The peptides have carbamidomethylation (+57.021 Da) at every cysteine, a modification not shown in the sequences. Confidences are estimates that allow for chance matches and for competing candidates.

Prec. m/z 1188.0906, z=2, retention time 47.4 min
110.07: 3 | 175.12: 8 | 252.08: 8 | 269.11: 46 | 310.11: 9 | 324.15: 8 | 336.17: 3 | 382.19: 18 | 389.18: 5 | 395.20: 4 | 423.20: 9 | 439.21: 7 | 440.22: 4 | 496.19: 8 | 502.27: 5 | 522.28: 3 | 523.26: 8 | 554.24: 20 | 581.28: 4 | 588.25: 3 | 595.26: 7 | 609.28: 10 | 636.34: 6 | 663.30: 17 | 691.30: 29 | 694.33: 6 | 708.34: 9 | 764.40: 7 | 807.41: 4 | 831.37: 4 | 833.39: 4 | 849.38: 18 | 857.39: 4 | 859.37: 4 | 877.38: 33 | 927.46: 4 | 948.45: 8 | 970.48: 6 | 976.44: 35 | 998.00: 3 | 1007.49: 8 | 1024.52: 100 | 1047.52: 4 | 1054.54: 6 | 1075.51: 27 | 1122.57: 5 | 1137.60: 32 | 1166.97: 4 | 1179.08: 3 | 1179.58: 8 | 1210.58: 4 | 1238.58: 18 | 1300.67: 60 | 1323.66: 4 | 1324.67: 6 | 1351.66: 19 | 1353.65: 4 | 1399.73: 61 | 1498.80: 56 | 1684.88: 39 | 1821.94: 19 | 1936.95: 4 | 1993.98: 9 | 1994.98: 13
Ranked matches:
1. MHIGDHWVVYIPYQLGYGAR, 0.99
Modifications: none; Molecular formula: C112H159N29O27S; Calculated monoisotopic mass: 2374.1681 Da; Precursor mass error: -0.6 ppm; Matched intensity: 90%; Cleavages seen: 16 of 19; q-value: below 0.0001
Assignments:
1024.52,y9
1399.73,y12
1300.67,y11
1498.80,y13
269.11,b2
1684.88,y14
976.44,b8
877.38,b7
1137.60,y10
691.30,b6
1075.51,b9
554.24,b5
1821.94,y15
1351.66,b11
382.19,b3
1238.58,b10
849.38,a7
663.30,a6
1994.98,y17 isotope
1993.98,y17
423.20,int HIGD
310.11,int GDH
175.12,y1
948.45,a8
1007.49,y9-NH3
523.26,y5
496.19,int GDHW
324.15,int HW
1179.58,parent-NH3++
439.21,b4
764.40,y7
636.34,y6
1324.67,a11 isotope
1122.57,y19++
389.18,int PYQ
502.27,int IPYQ
1210.58,a10
1323.66,a11
1047.52,a9
1936.95,y16
927.46,y8
859.37,b7-H2O
110.07,immonium H
1179.08,parent-H2O++
522.28,int HWVV

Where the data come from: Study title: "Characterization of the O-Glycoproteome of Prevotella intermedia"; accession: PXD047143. Species: Prevotella intermedia ATCC 25611 = DSM 20706. Conditions of this sample: strain: ATCC 25611. The enzyme used for digestion was trypsin. Instrument used: Orbitrap Fusion Lumos.